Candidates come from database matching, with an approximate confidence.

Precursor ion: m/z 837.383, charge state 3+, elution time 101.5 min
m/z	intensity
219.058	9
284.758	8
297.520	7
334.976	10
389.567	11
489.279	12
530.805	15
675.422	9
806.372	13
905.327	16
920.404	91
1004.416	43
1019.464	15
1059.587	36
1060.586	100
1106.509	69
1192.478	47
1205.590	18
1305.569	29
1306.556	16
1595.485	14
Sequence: YMN[+0.9840]GHSDVVMGLVSVNSDDLNSR [medium, 75%]
Matched peaks: 489.279 [y4], 806.372 [y7], 920.404 [y8], 1019.464 [y9], 1106.509 [y10], 1205.590 [y11], 1004.416 [b9], 1192.478 [b11], 1305.569 [b12]

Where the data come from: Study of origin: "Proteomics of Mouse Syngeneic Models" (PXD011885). The sample material stems from Mus musculus. Recorded for this sample: strain: F9; tumor type: teratocarcinoma; extract: membrane-enriched fraction. Protein digestion was performed with trypsin. Instrument: Q Exactive; fragmentation: HCD.